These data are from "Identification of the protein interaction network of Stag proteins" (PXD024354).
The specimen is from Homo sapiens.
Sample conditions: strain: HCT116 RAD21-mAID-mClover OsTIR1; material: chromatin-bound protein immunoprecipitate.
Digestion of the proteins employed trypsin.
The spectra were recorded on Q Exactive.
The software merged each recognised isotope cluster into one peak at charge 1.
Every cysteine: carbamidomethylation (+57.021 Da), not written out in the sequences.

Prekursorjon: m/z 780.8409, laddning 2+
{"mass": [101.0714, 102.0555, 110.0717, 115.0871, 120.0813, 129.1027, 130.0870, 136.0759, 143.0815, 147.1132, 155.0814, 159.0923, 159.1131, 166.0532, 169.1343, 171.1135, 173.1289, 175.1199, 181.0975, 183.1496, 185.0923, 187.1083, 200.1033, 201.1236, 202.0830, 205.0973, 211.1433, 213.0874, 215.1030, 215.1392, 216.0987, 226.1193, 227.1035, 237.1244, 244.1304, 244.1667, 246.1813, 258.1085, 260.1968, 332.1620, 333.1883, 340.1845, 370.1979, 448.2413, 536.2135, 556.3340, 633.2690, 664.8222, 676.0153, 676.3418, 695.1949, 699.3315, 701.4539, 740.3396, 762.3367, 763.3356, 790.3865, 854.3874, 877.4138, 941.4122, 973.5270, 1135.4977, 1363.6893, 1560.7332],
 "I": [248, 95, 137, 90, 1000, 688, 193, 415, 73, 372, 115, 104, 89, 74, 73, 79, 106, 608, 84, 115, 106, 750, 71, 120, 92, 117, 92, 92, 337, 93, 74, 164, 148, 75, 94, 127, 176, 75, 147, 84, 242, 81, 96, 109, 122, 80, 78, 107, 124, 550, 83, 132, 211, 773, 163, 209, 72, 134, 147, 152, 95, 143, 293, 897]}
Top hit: DVFGSNSNPYM(+15.99)GTR [0.90]
Modifications: oxidation on M11 | Mass error: -0.1 ppm | Backbone bonds with an ion: 6 of 13 | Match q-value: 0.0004 | Species: Homo sapiens | Precursor neutral mass: 1559.667 Da
Fragment ions: [(120.0813, "F immonium"), (136.0759, "Y immonium"), (175.1199, "y1"), (187.1083, "a2"), (215.1030, "b2"), (333.1883, "y3"), (676.3418, "y6-CH4SO"), (740.3396, "y6"), (790.3865, "y7-CH4SO"), (854.3874, "y7"), (877.4138, "y8-CH4SO"), (941.4122, "y8")]